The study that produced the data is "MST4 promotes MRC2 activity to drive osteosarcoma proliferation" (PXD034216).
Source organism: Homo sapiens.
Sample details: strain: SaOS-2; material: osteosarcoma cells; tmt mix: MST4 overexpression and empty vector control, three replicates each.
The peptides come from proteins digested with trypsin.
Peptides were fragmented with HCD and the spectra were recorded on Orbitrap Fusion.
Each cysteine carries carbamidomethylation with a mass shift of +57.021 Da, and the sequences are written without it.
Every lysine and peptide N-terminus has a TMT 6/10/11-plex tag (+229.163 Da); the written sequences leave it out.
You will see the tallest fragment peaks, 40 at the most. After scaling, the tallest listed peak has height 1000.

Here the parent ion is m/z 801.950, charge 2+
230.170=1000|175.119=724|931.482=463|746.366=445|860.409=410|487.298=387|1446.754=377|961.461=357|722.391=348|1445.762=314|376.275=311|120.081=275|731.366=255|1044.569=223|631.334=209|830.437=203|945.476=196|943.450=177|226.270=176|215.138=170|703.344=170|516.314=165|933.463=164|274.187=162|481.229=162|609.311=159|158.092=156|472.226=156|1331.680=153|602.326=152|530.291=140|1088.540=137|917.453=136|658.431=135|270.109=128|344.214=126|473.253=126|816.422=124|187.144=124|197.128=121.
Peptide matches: {"NETEIELGSLLR": "almost certain"}
Theoretical neutral mass: 1601.8827 Da; Matched intensity: 28%; Protein: Serine/threonine-protein kinase ATR (ATR, Q13535); Measured neutral mass: 1601.885 Da
Assigned peaks:
230.170=1000 <cleaved tag>|175.119=724 <y1>|931.482=463 <unassigned>|746.366=445 <unassigned>|860.409=410 <unassigned>|487.298=387 <unassigned>|1446.754=377 <unassigned>|961.461=357 <unassigned>|722.391=348 <unassigned>|1445.762=314 <unassigned>|376.275=311 <unassigned>|120.081=275 <unassigned>|731.366=255 <unassigned>|1044.569=223 <unassigned>|631.334=209 <unassigned>|830.437=203 <unassigned>|945.476=196 <b6>|943.450=177 <unassigned>|226.270=176 <unassigned>|215.138=170 <unassigned>|703.344=170 <b4>|516.314=165 <unassigned>|933.463=164 <unassigned>|274.187=162 <unassigned>|481.229=162 <unassigned>|609.311=159 <unassigned>|158.092=156 <y1-17>|472.226=156 <unassigned>|1331.680=153 <unassigned>|602.326=152 <unassigned>|530.291=140 <unassigned>|1088.540=137 <unassigned>|917.453=136 <unassigned>|658.431=135 <y6>|270.109=128 <unassigned>|344.214=126 <b1>|473.253=126 <b2>|816.422=124 <b5>|187.144=124 <unassigned>|197.128=121 <unassigned>.